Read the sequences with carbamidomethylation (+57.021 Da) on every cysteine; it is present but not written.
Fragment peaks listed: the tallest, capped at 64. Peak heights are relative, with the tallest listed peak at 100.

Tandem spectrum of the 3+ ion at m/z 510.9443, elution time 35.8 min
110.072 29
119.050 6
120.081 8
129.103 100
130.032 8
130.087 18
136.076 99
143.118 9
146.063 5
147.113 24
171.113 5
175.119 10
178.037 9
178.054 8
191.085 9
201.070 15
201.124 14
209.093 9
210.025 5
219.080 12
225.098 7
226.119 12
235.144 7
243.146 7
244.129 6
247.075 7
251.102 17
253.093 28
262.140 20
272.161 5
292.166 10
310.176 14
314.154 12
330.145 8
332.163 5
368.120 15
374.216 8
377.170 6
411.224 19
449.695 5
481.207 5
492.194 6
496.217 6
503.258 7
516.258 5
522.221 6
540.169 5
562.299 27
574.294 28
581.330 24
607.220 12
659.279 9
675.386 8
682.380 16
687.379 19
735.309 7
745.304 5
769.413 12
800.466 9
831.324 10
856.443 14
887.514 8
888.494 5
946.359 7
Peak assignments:
  129.103 y1-18
  130.087 y1-17
  136.076 Y immonium
  147.113 y1
  226.119 b2-17
  243.146 b2
  272.161 int. TGI
  292.166 y2-18
  310.176 y2
  411.224 y3
  562.299 b5
  581.330 y5
  675.386 b6
  682.380 y6
  769.413 y7
  856.443 y8
ID: NKYVGLSSTGITYK
How sure: 99%
Lower-ranked matches: none found
PTMs: none; Formula: C69H111N17O22; Calculated monoisotopic mass: 1529.8090 Da; Error: +1.4 ppm

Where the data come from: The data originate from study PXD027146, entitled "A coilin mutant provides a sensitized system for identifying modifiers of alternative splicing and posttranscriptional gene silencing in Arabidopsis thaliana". Organism(s): Arabidopsis thaliana. The sample was digested using trypsin. Fragmentation was carried out by HCD, with Q Exactive as the instrument.